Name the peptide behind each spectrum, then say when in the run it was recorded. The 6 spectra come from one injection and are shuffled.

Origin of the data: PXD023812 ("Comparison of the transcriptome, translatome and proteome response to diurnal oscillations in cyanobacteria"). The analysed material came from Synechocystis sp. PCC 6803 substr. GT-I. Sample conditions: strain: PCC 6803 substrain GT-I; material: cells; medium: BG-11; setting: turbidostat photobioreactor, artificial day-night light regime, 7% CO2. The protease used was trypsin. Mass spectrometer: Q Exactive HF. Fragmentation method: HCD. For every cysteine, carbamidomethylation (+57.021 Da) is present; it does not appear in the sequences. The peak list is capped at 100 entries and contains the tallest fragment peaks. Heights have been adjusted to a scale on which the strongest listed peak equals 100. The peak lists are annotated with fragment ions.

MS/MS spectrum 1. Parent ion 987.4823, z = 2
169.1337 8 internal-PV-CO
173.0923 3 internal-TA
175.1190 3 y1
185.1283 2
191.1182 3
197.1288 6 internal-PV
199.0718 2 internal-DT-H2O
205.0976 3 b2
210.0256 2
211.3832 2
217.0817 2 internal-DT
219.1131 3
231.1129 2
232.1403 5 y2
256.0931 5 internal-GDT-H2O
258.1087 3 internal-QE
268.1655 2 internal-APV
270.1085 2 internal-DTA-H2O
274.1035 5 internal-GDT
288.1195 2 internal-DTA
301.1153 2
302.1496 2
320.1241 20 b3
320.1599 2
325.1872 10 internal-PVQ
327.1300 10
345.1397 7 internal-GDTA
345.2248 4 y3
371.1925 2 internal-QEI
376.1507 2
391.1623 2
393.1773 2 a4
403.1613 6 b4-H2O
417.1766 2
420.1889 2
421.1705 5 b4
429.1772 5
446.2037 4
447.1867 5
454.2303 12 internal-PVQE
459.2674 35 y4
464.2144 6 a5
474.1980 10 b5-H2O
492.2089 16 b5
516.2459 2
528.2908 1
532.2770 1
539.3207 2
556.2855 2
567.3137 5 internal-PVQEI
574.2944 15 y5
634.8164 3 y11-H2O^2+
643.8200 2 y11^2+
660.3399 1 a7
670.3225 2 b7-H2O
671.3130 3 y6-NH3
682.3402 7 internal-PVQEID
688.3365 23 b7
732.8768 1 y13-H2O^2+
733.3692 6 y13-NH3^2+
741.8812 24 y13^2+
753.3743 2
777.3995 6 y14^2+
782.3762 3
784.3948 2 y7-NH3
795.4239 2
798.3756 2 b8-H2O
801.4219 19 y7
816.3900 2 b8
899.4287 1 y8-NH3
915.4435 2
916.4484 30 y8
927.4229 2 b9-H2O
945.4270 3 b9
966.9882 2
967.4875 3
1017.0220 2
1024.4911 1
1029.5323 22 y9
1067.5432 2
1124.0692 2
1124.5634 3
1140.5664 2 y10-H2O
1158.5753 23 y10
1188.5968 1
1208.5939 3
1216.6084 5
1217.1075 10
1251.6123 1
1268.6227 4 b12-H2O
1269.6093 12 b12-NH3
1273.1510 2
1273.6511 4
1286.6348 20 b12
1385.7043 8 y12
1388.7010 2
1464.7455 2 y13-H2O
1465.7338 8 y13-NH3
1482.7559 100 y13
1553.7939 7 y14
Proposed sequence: FGDTAPVQEIDINN(+0.98)NLGR
ID confidence: high
RT: 47.2 min

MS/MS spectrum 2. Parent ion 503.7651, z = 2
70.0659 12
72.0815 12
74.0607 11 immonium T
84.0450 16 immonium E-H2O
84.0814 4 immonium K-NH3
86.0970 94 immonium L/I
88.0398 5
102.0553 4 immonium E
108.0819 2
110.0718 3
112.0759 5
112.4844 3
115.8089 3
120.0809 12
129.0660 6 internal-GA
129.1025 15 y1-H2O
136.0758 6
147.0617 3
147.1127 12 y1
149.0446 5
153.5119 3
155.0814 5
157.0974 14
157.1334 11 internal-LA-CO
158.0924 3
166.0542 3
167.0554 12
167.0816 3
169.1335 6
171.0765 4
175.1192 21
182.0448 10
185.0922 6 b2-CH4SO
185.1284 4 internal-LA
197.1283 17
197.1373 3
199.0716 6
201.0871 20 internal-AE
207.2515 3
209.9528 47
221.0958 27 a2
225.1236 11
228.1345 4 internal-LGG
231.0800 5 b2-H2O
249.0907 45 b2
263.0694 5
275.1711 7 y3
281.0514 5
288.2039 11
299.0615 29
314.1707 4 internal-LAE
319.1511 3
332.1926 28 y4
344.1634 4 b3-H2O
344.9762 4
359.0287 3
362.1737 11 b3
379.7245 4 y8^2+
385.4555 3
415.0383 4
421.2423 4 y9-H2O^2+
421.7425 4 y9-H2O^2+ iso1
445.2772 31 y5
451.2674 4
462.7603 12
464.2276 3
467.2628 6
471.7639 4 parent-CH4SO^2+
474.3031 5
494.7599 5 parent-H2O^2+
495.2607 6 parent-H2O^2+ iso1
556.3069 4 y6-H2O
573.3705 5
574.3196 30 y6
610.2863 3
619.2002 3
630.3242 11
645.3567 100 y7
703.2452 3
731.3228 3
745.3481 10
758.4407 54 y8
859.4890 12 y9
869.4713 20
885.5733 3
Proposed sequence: M(+15.99)TLAELGGAK
ID confidence: very high
RT: 30.8 min

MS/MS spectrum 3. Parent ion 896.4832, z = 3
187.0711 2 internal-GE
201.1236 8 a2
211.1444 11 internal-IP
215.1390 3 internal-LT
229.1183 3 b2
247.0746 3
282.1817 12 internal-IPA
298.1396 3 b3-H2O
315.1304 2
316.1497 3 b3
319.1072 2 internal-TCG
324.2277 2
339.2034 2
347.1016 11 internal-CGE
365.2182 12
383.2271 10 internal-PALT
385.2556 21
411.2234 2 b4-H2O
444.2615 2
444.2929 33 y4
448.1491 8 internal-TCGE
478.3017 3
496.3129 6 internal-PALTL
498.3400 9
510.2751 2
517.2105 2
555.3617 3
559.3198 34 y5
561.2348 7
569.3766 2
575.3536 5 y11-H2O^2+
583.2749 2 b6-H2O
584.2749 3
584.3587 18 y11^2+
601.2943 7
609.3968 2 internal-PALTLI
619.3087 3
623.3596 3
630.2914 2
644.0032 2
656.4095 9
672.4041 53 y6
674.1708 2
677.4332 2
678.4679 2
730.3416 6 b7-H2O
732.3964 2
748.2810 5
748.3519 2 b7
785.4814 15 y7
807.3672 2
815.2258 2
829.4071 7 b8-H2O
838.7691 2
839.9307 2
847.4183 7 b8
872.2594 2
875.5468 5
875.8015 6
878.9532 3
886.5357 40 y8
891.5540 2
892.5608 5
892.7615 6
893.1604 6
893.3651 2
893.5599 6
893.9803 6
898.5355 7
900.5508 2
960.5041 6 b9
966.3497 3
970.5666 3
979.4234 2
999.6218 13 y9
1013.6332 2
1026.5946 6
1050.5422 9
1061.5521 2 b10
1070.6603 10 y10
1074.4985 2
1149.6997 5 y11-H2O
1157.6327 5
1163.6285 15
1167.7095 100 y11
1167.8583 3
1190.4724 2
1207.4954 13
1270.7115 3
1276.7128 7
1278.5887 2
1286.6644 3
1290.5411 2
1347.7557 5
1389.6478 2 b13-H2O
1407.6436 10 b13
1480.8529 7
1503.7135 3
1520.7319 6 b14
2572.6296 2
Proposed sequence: EVSLGDFVLTCGEIPALTLIN(+0.98)GVIR
ID confidence: very high
RT: 79.0 min

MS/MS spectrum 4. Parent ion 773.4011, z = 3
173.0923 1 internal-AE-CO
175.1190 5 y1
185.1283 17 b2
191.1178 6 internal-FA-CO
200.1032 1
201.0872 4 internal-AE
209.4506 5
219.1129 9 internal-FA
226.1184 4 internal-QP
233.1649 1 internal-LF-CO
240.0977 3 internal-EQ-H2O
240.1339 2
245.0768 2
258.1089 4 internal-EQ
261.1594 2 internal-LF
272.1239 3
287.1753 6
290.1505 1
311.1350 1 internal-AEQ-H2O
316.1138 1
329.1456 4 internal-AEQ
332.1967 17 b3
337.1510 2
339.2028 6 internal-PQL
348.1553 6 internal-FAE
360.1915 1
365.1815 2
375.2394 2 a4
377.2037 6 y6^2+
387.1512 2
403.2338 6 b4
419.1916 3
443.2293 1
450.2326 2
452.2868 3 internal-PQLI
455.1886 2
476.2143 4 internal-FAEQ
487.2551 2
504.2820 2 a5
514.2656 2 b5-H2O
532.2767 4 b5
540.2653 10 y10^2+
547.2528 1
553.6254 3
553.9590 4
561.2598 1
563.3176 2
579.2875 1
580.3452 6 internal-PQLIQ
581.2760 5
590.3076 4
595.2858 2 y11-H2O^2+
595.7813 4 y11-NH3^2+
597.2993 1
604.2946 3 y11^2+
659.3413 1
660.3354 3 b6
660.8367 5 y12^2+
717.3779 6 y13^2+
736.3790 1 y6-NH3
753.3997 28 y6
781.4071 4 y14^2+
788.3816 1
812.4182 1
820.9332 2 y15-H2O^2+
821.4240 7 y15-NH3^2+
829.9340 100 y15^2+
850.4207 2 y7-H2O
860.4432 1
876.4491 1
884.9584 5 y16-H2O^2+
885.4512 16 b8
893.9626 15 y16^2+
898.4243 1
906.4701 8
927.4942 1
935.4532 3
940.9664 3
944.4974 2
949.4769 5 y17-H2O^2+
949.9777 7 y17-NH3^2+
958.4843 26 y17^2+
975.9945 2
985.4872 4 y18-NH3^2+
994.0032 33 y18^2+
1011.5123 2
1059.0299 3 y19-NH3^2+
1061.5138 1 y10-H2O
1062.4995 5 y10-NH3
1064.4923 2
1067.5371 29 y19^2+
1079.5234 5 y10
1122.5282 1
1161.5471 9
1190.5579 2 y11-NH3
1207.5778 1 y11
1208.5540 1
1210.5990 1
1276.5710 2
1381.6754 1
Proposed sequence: ALFAEQPQLIQPGGN(+0.98)AYTSRR
ID confidence: very high
RT: 44.0 min

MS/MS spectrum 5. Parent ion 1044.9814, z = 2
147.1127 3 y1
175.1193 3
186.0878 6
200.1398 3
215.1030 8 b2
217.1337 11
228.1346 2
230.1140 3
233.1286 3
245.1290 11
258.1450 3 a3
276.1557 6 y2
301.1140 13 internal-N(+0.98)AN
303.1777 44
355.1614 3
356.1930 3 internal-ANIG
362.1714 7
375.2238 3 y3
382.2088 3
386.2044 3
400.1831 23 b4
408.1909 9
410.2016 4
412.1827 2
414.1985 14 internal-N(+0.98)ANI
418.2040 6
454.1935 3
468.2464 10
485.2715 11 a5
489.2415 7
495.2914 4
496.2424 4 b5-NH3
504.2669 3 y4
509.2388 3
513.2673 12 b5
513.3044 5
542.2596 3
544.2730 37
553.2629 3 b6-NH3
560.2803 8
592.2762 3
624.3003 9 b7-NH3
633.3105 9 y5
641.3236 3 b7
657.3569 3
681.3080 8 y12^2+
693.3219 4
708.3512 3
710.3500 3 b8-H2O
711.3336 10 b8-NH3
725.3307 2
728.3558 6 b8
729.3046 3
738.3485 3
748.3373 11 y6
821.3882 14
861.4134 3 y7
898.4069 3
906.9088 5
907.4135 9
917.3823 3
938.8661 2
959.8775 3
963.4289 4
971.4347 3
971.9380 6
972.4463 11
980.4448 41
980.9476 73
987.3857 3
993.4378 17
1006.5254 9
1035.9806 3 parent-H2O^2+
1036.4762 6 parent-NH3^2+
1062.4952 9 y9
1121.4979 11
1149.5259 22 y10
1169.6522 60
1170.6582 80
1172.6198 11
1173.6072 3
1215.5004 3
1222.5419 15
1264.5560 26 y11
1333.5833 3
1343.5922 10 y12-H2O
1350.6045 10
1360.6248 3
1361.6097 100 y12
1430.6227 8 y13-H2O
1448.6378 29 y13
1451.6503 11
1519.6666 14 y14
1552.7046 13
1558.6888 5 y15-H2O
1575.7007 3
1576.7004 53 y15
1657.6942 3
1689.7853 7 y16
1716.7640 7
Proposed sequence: VN(+0.98)ANIGASPN(+0.98)SSNIDEEVEK
ID confidence: very high
RT: 36.8 min

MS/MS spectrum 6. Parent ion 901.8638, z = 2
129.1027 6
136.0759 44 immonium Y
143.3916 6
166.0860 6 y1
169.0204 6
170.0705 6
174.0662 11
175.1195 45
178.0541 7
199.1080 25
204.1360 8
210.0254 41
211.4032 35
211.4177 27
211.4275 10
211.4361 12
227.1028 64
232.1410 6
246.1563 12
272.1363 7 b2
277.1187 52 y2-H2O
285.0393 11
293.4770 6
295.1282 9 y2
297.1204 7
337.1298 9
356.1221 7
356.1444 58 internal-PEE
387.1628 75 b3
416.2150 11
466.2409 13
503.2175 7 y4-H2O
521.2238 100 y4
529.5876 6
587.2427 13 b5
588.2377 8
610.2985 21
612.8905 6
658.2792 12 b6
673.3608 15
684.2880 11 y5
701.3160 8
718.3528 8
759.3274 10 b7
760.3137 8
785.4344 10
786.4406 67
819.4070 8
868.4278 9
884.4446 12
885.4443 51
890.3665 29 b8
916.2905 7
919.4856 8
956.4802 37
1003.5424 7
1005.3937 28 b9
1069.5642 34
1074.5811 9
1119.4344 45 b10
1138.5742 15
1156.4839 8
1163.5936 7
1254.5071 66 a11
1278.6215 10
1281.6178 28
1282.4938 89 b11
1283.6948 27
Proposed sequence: RDN(+0.98)AEATMN(+0.98)NYPEEF
ID confidence: high
RT: 43.9 min